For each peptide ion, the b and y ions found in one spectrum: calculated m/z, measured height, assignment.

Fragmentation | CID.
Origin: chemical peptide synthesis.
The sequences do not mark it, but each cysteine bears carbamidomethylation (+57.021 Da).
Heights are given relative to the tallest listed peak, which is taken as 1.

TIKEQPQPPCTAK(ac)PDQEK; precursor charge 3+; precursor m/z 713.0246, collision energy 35
656.814;1.000 [y11(2+)]
825.446;0.350 [b7]
769.369;0.170 [y13(2+)]
616.294;0.160 [y5]
761.390;0.140 [b13(2+)]
961.967;0.110 [y16(2+)]
600.335;0.080 [b5]
676.337;0.060 [b12(2+)]
786.399;0.040 [y6]
1312.620;0.040 [y11]
413.227;0.030 [b7(2+)]
640.819;0.020 [b11(2+)]
697.388;0.020 [b6]
857.436;0.020 [y7]
897.920;0.020 [y15(2+)]
958.484;0.020 [y8]
1215.567;0.020 [y10]
404.214;0.010 [y3]
461.753;0.010 [b8(2+)]
590.295;0.010 [b10(2+)]
608.287;0.010 [y10(2+)]
809.917;0.010 [b14(2+)]
833.399;0.010 [y14(2+)]
867.430;0.010 [b15(2+)]

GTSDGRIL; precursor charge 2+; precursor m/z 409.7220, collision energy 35
401.287;1.000 [y3]
660.367;0.280 [y6]
330.687;0.120 [y6(2+)]
381.211;0.100 [y7(2+)]
159.076;0.080 [b2]
458.309;0.070 [y4]
573.336;0.070 [y5]
574.258;0.050 [b6]
687.342;0.050 [b7]
361.135;0.040 [b4]
132.102;0.020 [y1]
344.175;0.020 [b7(2+)]
245.186;0.010 [y2]

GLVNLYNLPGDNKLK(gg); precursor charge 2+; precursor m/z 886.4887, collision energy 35
1112.606;1.000 [y9]
616.378;0.950 [y4]
1275.669;0.780 [y10]
998.563;0.770 [y8]
1511.822;0.510 [b14]
801.436;0.390 [y13(2+)]
751.902;0.330 [y12(2+)]
374.240;0.320 [y2]
502.335;0.320 [y3]
788.426;0.270 [y6]
497.308;0.220 [b5]
660.372;0.210 [b6]
1156.600;0.210 [b11]
731.405;0.200 [y5]
384.224;0.160 [b4]
774.414;0.160 [b7]
756.414;0.140 [b14(2+)]
261.156;0.130 [y1]
1388.753;0.130 [y11]
1398.738;0.130 [b13]
694.880;0.110 [y11(2+)]
857.978;0.080 [y14(2+)]
1502.796;0.080 [y12]
984.551;0.060 [b9]
1270.643;0.060 [b12]
638.338;0.050 [y10(2+)]
887.499;0.050 [b8]
270.181;0.040 [b3]
499.785;0.040 [y8(2+)]
1041.573;0.040 [b10]
556.807;0.030 [y9(2+)]
443.243;0.010 [y7(2+)]
699.872;0.010 [b13(2+)]

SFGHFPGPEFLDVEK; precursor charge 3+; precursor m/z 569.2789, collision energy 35
488.753;1.000 [y8(2+)]
750.403;0.890 [y6]
736.364;0.810 [y13(2+)]
478.717;0.750 [b9(2+)]
730.331;0.620 [b7]
603.335;0.470 [y5]
552.251;0.420 [b10(2+)]
490.251;0.360 [y4]
375.224;0.250 [y3]
879.446;0.230 [y7]
414.195;0.180 [b8(2+)]
666.306;0.160 [b12(2+)]
608.793;0.130 [b11(2+)]
956.426;0.130 [b9]
576.257;0.120 [b5]
639.324;0.120 [y11(2+)]
780.362;0.080 [b14(2+)]
1130.573;0.070 [y10]
235.108;0.060 [b2]
429.188;0.060 [b4]
809.899;0.060 [y14(2+)]
976.499;0.060 [y8]
517.264;0.050 [y9(2+)]
673.309;0.040 [b6]
715.841;0.040 [b13(2+)]
1033.520;0.040 [y9]
365.669;0.030 [b7(2+)]
276.155;0.020 [y2]
337.158;0.020 [b6(2+)]
707.854;0.020 [y12(2+)]
1103.495;0.020 [b10]
1277.641;0.010 [y11]

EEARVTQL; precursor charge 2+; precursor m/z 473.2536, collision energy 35
407.706;1.000 [b7(2+)]
260.160;0.708 [y2]
361.208;0.500 [y3]
687.415;0.292 [y6]
408.732;0.271 [y7(2+)]
686.347;0.271 [b6]
814.405;0.229 [b7]
460.277;0.208 [y4]
344.211;0.188 [y6(2+)]
585.299;0.125 [b5]
616.378;0.125 [y5]
259.092;0.083 [b2]
343.677;0.062 [b6(2+)]
486.231;0.062 [b4]
243.619;0.042 [b4(2+)]

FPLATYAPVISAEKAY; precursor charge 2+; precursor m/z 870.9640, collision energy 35
780.427;1.000 [b15(2+)]
977.530;0.790 [y9]
1048.567;0.490 [y10]
1312.678;0.450 [y12]
781.409;0.410 [y7]
1211.631;0.360 [y11]
668.325;0.340 [y6]
764.398;0.320 [b7]
797.430;0.270 [y15(2+)]
1360.715;0.270 [b13]
1073.603;0.260 [b10]
693.361;0.210 [b6]
1383.715;0.200 [y13]
960.519;0.190 [b9]
429.250;0.120 [b4]
530.297;0.110 [b5]
381.213;0.100 [y3]
1231.672;0.100 [b12]
1496.800;0.090 [y14]
358.213;0.080 [b3]
581.293;0.080 [y5]
1160.635;0.070 [b11]
510.256;0.060 [y4]
1488.810;0.060 [b14]
744.909;0.050 [b14(2+)]
656.843;0.040 [y12(2+)]
748.903;0.040 [y14(2+)]
440.742;0.030 [y8(2+)]
489.269;0.020 [y9(2+)]
606.319;0.020 [y11(2+)]
692.361;0.020 [y13(2+)]
880.477;0.020 [y8]
253.118;0.010 [y2]

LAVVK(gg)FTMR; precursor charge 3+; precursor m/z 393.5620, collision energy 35
497.779;1.000 [y7(2+)]
533.297;0.550 [y8(2+)]
554.276;0.490 [y4]
185.128;0.440 [b2]
407.207;0.440 [y3]
448.245;0.400 [y6(2+)]
383.265;0.260 [b4]
284.197;0.210 [b3]
306.159;0.180 [y2]
313.205;0.180 [b5(2+)]
386.739;0.150 [b6(2+)]
175.119;0.080 [y1]
277.641;0.080 [y4(2+)]
796.413;0.050 [y5]
398.710;0.040 [y5(2+)]
437.263;0.040 [b7(2+)]
625.403;0.040 [b5]
204.107;0.030 [y3(2+)]
772.472;0.010 [b6]

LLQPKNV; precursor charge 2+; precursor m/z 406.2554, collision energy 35
457.277;1.000 [y4]
585.336;0.900 [y5]
355.234;0.580 [b3]
227.175;0.520 [b2]
293.171;0.200 [y5(2+)]
694.425;0.050 [b6]
349.713;0.030 [y6(2+)]
698.420;0.030 [y6]
232.129;0.020 [y2]
360.224;0.020 [y3]
580.382;0.020 [b5]

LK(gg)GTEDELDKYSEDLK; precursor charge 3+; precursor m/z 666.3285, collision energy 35
869.394;1.000 [b14(2+)]
821.378;0.860 [y14(2+)]
260.197;0.260 [y2]
620.309;0.170 [y10(2+)]
942.447;0.170 [y15(2+)]
754.362;0.160 [y6]
811.881;0.140 [b13(2+)]
758.368;0.100 [b6]
356.229;0.090 [b2]
591.298;0.080 [y5]
703.844;0.070 [b11(2+)]
252.637;0.060 [y4(2+)]
441.732;0.060 [y7(2+)]
555.787;0.060 [y9(2+)]
887.411;0.060 [b7]
1115.521;0.060 [b9]
622.312;0.050 [b10(2+)]
677.822;0.050 [y11(2+)]
742.344;0.050 [y12(2+)]
882.457;0.050 [y7]
997.484;0.050 [y8]
792.867;0.040 [y13(2+)]
925.936;0.040 [b15(2+)]
1000.495;0.040 [b8]
375.224;0.030 [y3]
499.245;0.030 [y8(2+)]
643.341;0.030 [b5]
747.360;0.030 [b12(2+)]
558.264;0.020 [b9(2+)]
413.251;0.010 [b3]
504.266;0.010 [y4]
514.298;0.010 [b4]
1110.568;0.010 [y9]
1243.616;0.010 [b10]

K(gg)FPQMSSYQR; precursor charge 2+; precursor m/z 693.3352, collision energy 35
996.457;1.000 [y8]
417.202;0.830 [b6(2+)]
390.214;0.330 [b2]
572.266;0.120 [y9(2+)]
640.305;0.100 [y5]
771.345;0.070 [y6]
498.732;0.060 [y8(2+)]
553.273;0.050 [y4]
615.325;0.040 [b4]
746.365;0.040 [b5]
1211.551;0.030 [b9]
303.178;0.020 [y2]
466.241;0.020 [y3]
833.397;0.020 [b6]
899.404;0.020 [y7]
1143.525;0.020 [y9]
1083.493;0.010 [b8]